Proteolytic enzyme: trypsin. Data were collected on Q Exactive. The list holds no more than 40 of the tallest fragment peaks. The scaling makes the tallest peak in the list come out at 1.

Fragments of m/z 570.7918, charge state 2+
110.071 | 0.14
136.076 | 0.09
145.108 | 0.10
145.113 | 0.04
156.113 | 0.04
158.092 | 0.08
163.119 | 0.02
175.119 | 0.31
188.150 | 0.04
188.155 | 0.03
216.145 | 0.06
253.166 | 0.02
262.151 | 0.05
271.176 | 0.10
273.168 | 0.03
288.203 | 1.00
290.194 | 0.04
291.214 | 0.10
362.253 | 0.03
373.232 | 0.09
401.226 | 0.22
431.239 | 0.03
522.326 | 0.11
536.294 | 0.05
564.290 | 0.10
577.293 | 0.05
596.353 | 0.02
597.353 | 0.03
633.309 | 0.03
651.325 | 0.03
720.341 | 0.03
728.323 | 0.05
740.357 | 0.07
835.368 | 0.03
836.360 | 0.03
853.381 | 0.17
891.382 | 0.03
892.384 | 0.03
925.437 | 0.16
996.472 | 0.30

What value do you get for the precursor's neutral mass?
A neutral mass of 1139.569 Da follows from (m/z − 1.00728) × 2.

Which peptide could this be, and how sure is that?
1. (itraq4)-AGQYSSDLR, 99%

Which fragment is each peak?
288.203 [y2], 175.119 [y1], 401.226 [b3], 853.381 [b7], 925.437 [y8], 145.108 [tag ion], 271.176 [y2-17], 564.290 [b4], 373.232 [a3], 136.076 [imm. Y], 158.092 [y1-17], 740.357 [y6], 216.145 [b1], 536.294 [a4], 577.293 [y5], 188.150 [a1], 651.325 [b5], 633.309 [b5-18], 273.168 [b2], 836.360 [b7-17], 835.368 [b7-18], 720.341 [b6-18]

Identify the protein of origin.
Complement C3 (C3, Q2UVX4, Bos taurus), residues 681 to 689.